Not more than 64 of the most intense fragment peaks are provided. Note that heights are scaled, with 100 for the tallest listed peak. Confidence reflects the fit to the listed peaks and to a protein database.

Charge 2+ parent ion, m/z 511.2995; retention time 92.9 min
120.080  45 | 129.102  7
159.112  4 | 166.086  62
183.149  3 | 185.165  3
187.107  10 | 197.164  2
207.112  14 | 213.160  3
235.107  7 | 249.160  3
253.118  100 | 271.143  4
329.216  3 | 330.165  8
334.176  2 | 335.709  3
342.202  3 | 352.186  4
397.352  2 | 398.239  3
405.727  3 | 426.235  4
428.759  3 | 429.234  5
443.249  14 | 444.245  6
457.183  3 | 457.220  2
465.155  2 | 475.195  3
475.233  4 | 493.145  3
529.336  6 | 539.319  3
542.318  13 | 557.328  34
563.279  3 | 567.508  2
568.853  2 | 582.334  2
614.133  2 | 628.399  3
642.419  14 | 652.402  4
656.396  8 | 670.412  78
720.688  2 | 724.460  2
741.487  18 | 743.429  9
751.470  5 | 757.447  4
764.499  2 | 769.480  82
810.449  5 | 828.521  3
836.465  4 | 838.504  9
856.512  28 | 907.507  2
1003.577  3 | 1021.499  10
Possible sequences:
#1 KVTDIIVSF, very high
Molecular formula: C48H80N10O14; Monoisotopic mass: 1020.5855 Da; Bond coverage: 6 of 8; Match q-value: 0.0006; Organism: Homo sapiens; Neutral mass: 1020.584 Da; Residues whose order the peaks leave open: K1-T3
Explained peaks:
* 166.086 = y1
* 253.118 = y2
* 352.186 = y3
* 329.216 = b3
* 444.245 = b4
* 557.328 = b5
* 670.412 = b6
* 335.709 = b6^2
* 769.480 = b7
* 856.512 = b8
* 428.759 = b8^2
* 235.107 = y2-H2O
* 334.176 = y3-H2O
* 426.235 = b4-H2O
* 539.319 = b5-H2O
* 652.402 = b6-H2O
* 751.470 = b7-H2O
* 838.504 = b8-H2O
* 529.336 = a5
* 642.419 = a6
* 741.487 = a7
* 828.521 = a8
* 159.112 = internal VS-CO
* 185.165 = internal IV-CO
* 187.107 = internal VS
* 213.160 = internal IV
* 330.165 = internal TDI
* 342.202 = internal DII
* 429.234 = internal VTDI
* 443.249 = internal TDII
* 120.080 = imm F

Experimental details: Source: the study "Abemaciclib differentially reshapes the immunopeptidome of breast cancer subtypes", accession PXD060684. The sample was obtained from Homo sapiens. Sample details: strain: CAMA-1; material: cell line; health: breast adenocarcinoma (HR+); treatment: abemaciclib. The peptides were analyzed without enzymatic digestion. Data were collected on LTQ FT.